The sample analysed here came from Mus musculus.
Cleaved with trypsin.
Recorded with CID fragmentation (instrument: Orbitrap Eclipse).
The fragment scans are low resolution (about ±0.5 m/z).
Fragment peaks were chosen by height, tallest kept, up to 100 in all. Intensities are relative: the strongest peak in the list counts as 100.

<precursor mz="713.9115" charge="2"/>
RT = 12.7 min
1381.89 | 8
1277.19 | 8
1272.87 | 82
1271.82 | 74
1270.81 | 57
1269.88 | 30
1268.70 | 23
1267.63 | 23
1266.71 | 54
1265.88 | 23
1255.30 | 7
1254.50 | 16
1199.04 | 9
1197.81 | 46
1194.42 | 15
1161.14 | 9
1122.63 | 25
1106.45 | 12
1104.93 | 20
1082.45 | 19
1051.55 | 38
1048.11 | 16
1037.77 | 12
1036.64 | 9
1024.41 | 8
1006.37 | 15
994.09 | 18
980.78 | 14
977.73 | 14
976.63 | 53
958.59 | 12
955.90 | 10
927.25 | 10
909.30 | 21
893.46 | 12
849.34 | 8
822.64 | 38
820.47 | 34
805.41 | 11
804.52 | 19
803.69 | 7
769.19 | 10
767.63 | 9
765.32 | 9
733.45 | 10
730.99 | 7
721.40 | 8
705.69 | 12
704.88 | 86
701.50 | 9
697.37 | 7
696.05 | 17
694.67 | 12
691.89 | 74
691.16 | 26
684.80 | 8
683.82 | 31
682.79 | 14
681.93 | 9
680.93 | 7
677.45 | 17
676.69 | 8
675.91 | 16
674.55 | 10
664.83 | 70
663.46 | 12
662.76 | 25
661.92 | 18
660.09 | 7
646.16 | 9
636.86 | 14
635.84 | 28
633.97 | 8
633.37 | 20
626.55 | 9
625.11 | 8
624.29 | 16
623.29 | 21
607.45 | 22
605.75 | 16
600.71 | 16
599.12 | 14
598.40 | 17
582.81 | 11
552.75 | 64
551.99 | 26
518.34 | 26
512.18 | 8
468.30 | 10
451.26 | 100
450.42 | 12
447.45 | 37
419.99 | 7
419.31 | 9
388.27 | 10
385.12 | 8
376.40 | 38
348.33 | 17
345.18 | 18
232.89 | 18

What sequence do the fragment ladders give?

The precursor at m/z 713.9115, charge 2+, has a neutral mass of 1425.808 Da.

Starting from water plus a proton (19.018), the y series reads from the C-terminus:
y1 451.26: +432.24 = K(+304.21)
y ion 694.67: +243.41 = perhaps D + Q, or E + N, or G + W, or R + S (order unknown)
y ion 822.64: +127.97 = perhaps Q, or A + G (order unknown)
y ion 980.78: +158.14 = perhaps A + S, or G + T (order unknown)
y ion 1051.55: +70.77 = A
Beyond the last y ion, up to the whole peptide (MH+): 375.27 = A with the terminal +304.21

b series, reading in from the N-terminus, initial value a proton (1.007):
b1 376.40: +375.39 = A with the terminal +304.21
b2 447.45: +71.05 = A
b3 518.34: +70.89 = A
b ion 733.45: +215.11 = perhaps N + T, or Q + S (order unknown)
b ion 804.52: +71.07 = A
b ion 976.63: +172.11 = perhaps A + T, or D + G (order unknown)
MH+ minus water minus the last b ion: 432.18 = K(+304.21)

Across the two ladders, b 518.34 to the complement of y 822.64: 86.84 = S

What the steps support is (+304.21)-AAAS(127.97 Da)A(172.11 Da)K(+304.21); they leave the rest open.

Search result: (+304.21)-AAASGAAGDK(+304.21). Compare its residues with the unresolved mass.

GA accounts for the 127.97 gap (calc. 128.059).
GD accounts for the 172.11 gap (calc. 172.048).
Calculated mass 1425.807 Da; observed 1425.808 Da.

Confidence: 99%
Explained peaks:
- a1, 348.33
- b1, 376.40
- a2, 419.31
- b2, 447.45
- y1, 451.26
- b3, 518.34
- y4, 694.67
- precursor-H2O++, 704.88
- b6, 733.45
- b7, 804.52
- b7 13C, 805.41
- y6, 822.64
- b9-H2O, 958.59
- b9, 976.63
- b9 13C, 977.73
- y8, 980.78
- y9, 1051.55